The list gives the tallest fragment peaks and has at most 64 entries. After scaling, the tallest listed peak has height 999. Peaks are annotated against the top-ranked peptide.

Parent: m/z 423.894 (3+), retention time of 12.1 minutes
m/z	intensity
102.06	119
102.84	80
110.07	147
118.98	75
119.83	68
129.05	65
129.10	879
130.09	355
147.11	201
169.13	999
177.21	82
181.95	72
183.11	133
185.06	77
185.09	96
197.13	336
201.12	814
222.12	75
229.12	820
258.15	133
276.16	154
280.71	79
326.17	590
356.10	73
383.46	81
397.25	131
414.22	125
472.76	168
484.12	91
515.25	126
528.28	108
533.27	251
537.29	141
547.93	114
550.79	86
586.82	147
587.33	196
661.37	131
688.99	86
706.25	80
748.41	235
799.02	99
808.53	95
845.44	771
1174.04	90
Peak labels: 102.06 = E immonium, 129.10 = y1-H2O, 130.09 = y1-NH3, 147.11 = y1, 169.13 = a2, 197.13 = b2, 258.15 = y2-H2O, 276.16 = y2, 326.17 = b3, 414.22 = y7-H2O++, 472.76 = y8++, 515.25 = y4-H2O, 528.28 = y9-H2O++, 533.27 = y4, 537.29 = y9++, 586.82 = y10++, 587.33 = y10++ isotope, 661.37 = y5, 845.44 = y7
Proposed sequence: PVEVPSKQEEK (prob. 0.99)
Mods: none; Elemental formula: C55H92N14O20; Bond coverage: 8 of 10

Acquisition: The sample comes from Homo sapiens. Fragmented by HCD.